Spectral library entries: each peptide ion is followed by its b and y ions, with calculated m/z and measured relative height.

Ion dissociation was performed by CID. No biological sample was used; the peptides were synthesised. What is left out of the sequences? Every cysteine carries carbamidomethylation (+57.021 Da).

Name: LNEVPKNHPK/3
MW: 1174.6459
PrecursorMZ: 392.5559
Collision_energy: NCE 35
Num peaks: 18
147.113 3 y1
228.134 14 b2
244.166 11 y2
248.137 2 y4++
312.185 2 y5++
341.200 2 b6++
357.177 13 b3
360.711 16 y6++
381.224 71 y3
410.245 8 y7++
456.245 11 b4
466.751 30 b8++
474.767 60 y8++
495.267 4 y4
515.277 3 b9++
531.788 100 y9++
720.415 4 y6
819.484 2 y7

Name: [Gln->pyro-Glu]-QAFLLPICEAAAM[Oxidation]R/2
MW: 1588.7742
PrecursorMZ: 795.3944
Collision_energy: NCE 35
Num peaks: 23
322.154 1 y2
330.145 3 b3
393.191 4 y3
443.229 29 b4
464.229 4 y4
517.742 5 y9++
535.266 2 y5
556.313 34 b5
574.284 8 y10++
630.826 4 y11++
653.366 3 b6
664.308 6 y6
704.360 8 y12++
739.878 3 y13++
766.450 5 b7
824.339 5 y7
937.423 1 y8
1034.476 100 y9
1126.560 2 b10
1147.560 4 y10
1197.597 4 b11
1268.634 2 b12
1415.670 2 b13

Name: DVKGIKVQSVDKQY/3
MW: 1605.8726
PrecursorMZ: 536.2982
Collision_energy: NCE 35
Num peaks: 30
182.081 5 y1
215.103 5 b2
310.140 11 y2
343.198 3 b3
370.737 13 b7++
400.219 5 b4
434.214 5 y7++
438.235 16 y3
478.282 21 b9++
483.748 8 y8++
513.303 24 b5
527.816 34 b10++
547.796 5 y9++
553.262 8 y4
585.330 26 b11++
604.338 16 y10++
632.848 100 y11++
641.398 13 b6
649.377 92 b12++
652.330 8 y5
696.896 90 y12++
713.407 21 b13++
739.362 21 y6
740.466 16 b7
746.430 3 y13++
868.525 5 b8
955.557 8 b9
966.489 3 y8
1054.625 3 b10
1169.652 5 b11

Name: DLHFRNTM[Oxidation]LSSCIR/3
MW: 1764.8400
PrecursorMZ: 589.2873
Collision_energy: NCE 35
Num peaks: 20
366.177 10 b3
392.198 1 b6++
442.722 5 b7++
448.234 2 y3
492.236 13 y8++
513.246 100 b4
516.240 16 b8++
535.266 8 y4
572.782 8 b9++
616.298 3 b10++
622.298 18 y5
627.308 11 y10++
659.814 1 b11++
669.347 9 b5
700.842 58 y11++
735.382 13 y6
769.372 21 y12++
783.390 1 b6
882.417 2 y7
884.437 1 b7